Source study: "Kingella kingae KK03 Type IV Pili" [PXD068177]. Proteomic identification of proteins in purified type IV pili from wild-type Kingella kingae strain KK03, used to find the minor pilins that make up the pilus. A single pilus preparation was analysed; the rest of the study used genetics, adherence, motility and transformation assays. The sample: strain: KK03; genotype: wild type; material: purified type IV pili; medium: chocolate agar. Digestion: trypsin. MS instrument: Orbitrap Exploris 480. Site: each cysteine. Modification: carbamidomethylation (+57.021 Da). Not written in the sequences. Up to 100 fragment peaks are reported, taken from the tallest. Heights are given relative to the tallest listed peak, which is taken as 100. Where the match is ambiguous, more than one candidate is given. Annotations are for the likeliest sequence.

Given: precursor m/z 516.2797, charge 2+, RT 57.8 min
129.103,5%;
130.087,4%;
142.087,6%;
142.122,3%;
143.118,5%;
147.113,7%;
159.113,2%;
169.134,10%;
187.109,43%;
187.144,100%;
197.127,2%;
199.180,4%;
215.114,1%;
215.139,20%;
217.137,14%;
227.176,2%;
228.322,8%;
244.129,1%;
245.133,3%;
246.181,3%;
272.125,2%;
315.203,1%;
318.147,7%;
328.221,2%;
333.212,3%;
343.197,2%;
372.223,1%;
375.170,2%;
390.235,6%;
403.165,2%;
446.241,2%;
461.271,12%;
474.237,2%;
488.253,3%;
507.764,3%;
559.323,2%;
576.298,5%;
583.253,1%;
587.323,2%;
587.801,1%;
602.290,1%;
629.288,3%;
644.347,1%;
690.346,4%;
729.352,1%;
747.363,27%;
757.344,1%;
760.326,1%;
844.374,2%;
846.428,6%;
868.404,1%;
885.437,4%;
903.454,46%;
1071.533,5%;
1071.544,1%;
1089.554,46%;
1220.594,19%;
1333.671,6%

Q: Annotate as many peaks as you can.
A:
903.454: y(10)
747.363: y(8)
461.271: y(5)
147.113: y(1)
390.235: y(4)
846.428: y(9)
576.298: y(6)
129.103: y(1)-H2O
885.437: b(10)
130.087: y(1)-NH3
690.346: y(7)
507.764: p-NH3²⁺
333.212: y(3)
246.181: y(2)
315.203: y(3)-H2O
729.352: y(8)-H2O
372.223: y(4)-H2O
244.129: int(GSV)

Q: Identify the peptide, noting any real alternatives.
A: KGVGNDAGSVK, confident